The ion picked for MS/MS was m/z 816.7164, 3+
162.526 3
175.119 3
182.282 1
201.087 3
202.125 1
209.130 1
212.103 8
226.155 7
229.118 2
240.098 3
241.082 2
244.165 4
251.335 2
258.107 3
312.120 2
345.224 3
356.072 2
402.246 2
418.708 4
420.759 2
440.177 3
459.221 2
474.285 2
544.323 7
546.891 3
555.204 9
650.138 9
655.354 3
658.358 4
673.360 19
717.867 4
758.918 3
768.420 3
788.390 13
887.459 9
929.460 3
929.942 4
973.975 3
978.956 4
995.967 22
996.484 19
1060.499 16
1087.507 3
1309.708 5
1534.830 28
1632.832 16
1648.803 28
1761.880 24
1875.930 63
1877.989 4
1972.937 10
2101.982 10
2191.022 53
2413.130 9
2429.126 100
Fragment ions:
y1: 175.12
y3: 402.25
y5: 544.32
y6: 673.36
y7: 788.39
y8: 887.46
y14: 1648.80
y15: 1761.88
y16: 1875.93
y17(2+): 995.97
y18(2+): 1060.50
y19: 2191.02
b2: 258.11
y6-H2O: 655.35
y16-H2O(2+): 929.46
y16-NH3(2+): 929.94
y17-H2O: 1972.94
y18-H2O: 2101.98
y19-NH3(2+): 1087.51
b2-H2O: 240.10
b2-NH3: 241.08
b3-NH3: 312.12
b4-H2O: 440.18
b5-H2O: 555.20
int(EA): 201.09
Matches:
1. QEAEN[Deamidated]NLNTFRQDVDEAALNR, medium, 70%
2. QEAENN[Deamidated]LNTFRQDVDEAALNR, very low, 20%
The doubt is over which residue is modified.

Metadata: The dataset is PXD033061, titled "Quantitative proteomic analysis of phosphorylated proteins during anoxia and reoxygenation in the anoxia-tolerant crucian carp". Sample species: Carassius carassius. Recorded for this sample: material: brain; extract: phosphopeptides (TiO2 enrichment). Protease: trypsin. The instrument used was Q Exactive.